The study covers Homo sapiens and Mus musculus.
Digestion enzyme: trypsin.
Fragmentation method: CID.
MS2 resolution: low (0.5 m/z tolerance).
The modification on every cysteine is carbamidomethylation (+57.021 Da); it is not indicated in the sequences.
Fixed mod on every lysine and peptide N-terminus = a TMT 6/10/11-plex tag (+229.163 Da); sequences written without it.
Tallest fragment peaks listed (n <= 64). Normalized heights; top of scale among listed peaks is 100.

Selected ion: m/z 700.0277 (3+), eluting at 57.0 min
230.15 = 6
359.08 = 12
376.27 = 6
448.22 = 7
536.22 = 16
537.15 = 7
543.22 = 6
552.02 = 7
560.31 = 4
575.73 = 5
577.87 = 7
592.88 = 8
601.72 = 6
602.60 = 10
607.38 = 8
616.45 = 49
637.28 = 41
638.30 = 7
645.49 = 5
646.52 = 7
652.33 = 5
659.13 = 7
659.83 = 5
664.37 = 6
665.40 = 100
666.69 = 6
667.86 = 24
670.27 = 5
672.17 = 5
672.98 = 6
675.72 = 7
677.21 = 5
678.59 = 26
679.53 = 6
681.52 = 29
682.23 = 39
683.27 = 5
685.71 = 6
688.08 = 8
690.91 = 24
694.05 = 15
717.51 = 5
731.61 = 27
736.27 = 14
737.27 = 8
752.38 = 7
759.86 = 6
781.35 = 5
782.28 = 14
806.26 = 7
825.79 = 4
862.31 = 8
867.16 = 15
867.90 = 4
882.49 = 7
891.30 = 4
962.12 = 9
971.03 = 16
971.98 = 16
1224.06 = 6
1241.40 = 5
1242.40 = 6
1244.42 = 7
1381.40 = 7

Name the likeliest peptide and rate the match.
SREDIQGSEMVTCK (high)

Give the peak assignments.
* 376.27 = y1
* 536.22 = y2
* 637.28 = y3
* 736.27 = y4
* 867.16 = y5
* 891.30 = y13++
* 616.45 = b9++
* 682.23 = b10++
* 731.61 = b11++
* 782.28 = b12++
* 862.31 = b13++
* 359.08 = b4++ or y1-NH3
* 694.05 = precursor-H2O+++
* 537.15 = y2 13C
* 638.30 = y3 13C
* 737.27 = y4 13C

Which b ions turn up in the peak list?
b9, b10, b11, b12 and b13.